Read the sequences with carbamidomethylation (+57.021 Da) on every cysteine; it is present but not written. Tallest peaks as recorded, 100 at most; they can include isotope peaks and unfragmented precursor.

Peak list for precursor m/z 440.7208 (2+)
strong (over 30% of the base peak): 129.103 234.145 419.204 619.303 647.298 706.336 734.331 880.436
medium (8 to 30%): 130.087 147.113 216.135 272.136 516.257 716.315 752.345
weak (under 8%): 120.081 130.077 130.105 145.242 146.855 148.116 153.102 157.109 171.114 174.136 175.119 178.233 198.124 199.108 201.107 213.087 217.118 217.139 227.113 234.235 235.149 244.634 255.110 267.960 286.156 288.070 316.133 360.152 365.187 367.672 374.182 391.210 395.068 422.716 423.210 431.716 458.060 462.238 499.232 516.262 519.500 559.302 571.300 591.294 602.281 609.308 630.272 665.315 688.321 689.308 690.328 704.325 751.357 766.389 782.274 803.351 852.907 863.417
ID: RDFPMSK (almost certain, 99%)
Theoretical neutral mass: 879.4273 Da
Precursor error: -0.3 ppm
Share of listed intensity explained: 87%
Bond coverage: 5 of 6
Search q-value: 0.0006
Protein's organism: Trichoplusia ni
Observed mass: 879.427 Da
Matched peaks:
147.113 → y1
234.145 → y2
365.187 → y3
462.238 → y4
609.308 → y5
272.136 → b2
419.204 → b3
516.257 → b4
647.298 → b5
734.331 → b6
367.672 → b6 2+
129.103 → y1-H2O
130.087 → y1-NH3
216.135 → y2-H2O
217.118 → y2-NH3
591.294 → y5-H2O
255.110 → b2-NH3
499.232 → b4-NH3
630.272 → b5-NH3
716.315 → b6-H2O
391.210 → a3
619.303 → a5
706.336 → a6
431.716 → precursor-H2O 2+
880.436 → precursor
316.133 → PMS internal
120.081 → Imm-F
130.105 → y1-H2O isotope
148.116 → y1 isotope
217.139 → y2-H2O isotope
235.149 → y2 isotope

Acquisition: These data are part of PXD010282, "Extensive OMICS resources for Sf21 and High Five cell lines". The study covers Spodoptera frugiperda and Trichoplusia ni. Sample details: strain: High Five; material: cells; extract: tryptic peptides, high pH reversed-phase prefractionated; method: MaxQuant Andromeda peak list, HCD FTMS. The digest was prepared with trypsin. Where isotope peaks gave a fragment's charge, it was converted to its singly charged m/z.